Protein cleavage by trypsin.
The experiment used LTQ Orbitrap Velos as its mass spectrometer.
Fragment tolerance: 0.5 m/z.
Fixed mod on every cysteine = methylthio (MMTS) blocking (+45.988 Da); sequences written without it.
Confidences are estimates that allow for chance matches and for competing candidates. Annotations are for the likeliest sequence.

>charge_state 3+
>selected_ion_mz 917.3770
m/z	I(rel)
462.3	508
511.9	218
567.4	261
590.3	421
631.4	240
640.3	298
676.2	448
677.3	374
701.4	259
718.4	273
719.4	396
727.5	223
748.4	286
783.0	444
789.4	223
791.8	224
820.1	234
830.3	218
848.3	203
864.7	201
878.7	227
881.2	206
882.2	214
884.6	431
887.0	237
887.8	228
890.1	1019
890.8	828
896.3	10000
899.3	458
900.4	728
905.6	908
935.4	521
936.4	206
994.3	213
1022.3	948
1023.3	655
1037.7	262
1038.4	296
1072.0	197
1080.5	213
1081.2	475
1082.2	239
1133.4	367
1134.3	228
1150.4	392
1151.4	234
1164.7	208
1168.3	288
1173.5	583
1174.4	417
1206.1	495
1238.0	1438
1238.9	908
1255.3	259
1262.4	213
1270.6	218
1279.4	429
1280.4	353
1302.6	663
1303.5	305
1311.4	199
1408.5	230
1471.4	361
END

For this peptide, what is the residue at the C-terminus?
Lysine, symbol K.

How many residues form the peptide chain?
Its length is 26 residues.

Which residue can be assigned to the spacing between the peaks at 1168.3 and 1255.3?
The two peaks differ by 87.0; this matches serine (S), residue mass 87.0.

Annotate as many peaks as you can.
1238.0 (b24²⁺); 890.1 (b9-NH3); 1022.3 (y9); 1023.3 (y9 isotope); 935.4 (y8); 462.3 (y4); 676.2 (b6); 1279.4 (y11); 590.3 (y5); 719.4 (y6); 1471.4 (b15); 1280.4 (y11 isotope); 1168.3 (b12); 748.4 (y13²⁺); 1255.3 (b13); 1408.5 (y12); 994.3 (b10); 936.4 (y8 isotope); 848.3 (y7)

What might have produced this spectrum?
- M[Oxidation]AADRDGSSSSSSSEEQSSEEKGEEK (prob. 99%)

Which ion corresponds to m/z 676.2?
m/z 676.2 is b6: the first 6 residues (MAADRD), charge 1+.

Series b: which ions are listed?
b6, b10, b12, b13, b15 and b24.

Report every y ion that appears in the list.
y4, y5, y6, y7, y8, y9, y11, y12 and y13.

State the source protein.
Heat shock 70 kDa protein cognate 5 (BEMITA_LOCUS1721, A0A9P0C5N3), residues 660 to 685 (other genes whose proteins hold it: 1).